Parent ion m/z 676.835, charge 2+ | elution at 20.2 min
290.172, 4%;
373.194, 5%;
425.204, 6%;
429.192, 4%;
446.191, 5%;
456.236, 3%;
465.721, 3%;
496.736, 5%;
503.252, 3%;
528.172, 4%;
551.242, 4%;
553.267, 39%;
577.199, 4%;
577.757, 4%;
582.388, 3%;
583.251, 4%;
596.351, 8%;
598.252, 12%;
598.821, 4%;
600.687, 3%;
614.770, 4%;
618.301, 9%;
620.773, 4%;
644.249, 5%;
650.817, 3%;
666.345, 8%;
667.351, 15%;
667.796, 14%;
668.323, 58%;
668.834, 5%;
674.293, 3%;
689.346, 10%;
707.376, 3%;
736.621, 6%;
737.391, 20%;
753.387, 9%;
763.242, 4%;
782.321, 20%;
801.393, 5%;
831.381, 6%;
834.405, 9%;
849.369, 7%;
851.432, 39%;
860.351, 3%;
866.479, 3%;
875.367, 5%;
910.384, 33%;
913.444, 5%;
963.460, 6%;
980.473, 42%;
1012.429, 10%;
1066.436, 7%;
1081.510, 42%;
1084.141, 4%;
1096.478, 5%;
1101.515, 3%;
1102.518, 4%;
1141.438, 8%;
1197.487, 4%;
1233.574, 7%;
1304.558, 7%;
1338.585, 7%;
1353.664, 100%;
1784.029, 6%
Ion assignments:
ion	m/z
y3 +SYR	425.204
y4 +Q	553.267
y5 +I	666.345
y6 +A	737.391
y7 +N	851.432
y8 +E	980.473
y9 +T	1081.510
y7-NH3	834.405
y8-NH3	963.460
parent-NH3^2+	668.323
Hits: {"TGLTENAIQSYR": "almost certain, 99%"}
Modifications: none
Formula: C57H93N17O21
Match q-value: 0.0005
Protein match: Filamentation protein (PDIGIT_LOCUS6516, A0A9W4UEL3)
Location: 157-168
Protein's organism: Periconia digitata
Measured neutral mass: 1351.655 Da

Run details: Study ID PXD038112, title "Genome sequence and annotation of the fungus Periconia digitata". Origin (species): Periconia digitata. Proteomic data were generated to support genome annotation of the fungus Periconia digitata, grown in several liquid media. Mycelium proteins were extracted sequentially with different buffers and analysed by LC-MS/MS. Sample conditions: strain: Y3 (CNCM I-4278); material: mycelium. Digestion enzyme: trypsin. Measurements were performed with timsTOF Pro as the instrument.